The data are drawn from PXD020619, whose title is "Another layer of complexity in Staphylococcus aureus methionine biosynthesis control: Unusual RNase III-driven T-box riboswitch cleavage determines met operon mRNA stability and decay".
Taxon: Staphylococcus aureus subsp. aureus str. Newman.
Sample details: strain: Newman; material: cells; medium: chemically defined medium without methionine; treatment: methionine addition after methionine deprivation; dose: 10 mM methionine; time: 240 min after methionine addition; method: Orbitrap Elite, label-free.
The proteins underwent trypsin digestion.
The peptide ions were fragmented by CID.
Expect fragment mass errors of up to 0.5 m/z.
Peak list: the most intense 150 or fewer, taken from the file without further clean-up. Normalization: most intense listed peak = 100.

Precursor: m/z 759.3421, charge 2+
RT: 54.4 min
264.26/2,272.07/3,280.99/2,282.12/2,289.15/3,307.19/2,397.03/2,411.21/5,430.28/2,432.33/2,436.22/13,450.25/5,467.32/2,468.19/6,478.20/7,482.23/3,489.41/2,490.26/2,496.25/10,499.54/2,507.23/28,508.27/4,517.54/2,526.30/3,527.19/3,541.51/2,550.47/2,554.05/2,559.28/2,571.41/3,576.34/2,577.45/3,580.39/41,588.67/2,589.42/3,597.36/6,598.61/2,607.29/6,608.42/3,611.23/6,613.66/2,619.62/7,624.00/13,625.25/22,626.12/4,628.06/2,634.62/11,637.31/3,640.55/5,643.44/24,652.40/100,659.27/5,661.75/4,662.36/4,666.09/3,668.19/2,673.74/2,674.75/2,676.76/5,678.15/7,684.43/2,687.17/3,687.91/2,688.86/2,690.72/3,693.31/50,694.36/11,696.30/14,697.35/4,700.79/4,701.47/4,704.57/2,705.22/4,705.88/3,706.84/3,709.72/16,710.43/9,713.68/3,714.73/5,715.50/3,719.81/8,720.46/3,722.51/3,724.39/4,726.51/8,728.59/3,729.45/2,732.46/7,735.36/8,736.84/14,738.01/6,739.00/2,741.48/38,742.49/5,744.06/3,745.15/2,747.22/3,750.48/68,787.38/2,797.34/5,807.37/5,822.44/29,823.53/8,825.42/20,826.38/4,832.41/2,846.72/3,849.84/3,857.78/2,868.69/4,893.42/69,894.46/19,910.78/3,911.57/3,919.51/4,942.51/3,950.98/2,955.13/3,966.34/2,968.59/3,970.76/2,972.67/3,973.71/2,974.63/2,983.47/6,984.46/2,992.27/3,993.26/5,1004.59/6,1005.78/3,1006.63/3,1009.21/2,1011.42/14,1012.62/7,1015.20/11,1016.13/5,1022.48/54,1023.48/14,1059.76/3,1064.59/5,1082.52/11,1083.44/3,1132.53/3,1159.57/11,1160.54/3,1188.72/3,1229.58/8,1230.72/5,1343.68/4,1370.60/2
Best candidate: VDGSHEAEWAFNR
Confidence in the match: 99%
Alternatives: none
PTMs: none | Molecular formula: C66H92N20O22 | Error: +0.1 ppm | Explained intensity: 61% | Backbone bonds with an ion: 11 of 12 | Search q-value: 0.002 | Protein: Putative universal stress protein SAV1710 (SAV1710, Q99TF3) | Protein positions: 11-23 | Taxon: Staphylococcus aureus | Neutral mass: 1516.670 Da | Order not shown by the fragments: N12-R13
Assigned peaks: 289.15 y2, 436.22 y3, 507.23 y4, 693.31 y5, 822.44 y6, 893.42 y7, 1022.48 y8, 1159.57 y9, 580.39 y9^2, 624.00 y10^2, 652.40 y11^2, 709.72 y12^2, 496.25 b5, 625.25 b6, 696.30 b7, 825.42 b8, 1011.42 b9, 1082.52 b10, 490.26 y4-NH3, 643.44 y11-H2O^2, 478.20 b5-H2O, 607.29 b6-H2O, 807.37 b8-H2O, 468.19 a5, 750.48 parent-H2O^2, 508.27 y4 isotope, 626.12 b6 isotope, 694.36 y5 isotope, 697.35 b7 isotope, 823.53 y6 isotope, 826.38 b8 isotope, 894.46 y7 isotope, 1023.48 y8 isotope, 1083.44 b10 isotope, 1160.54 y9 isotope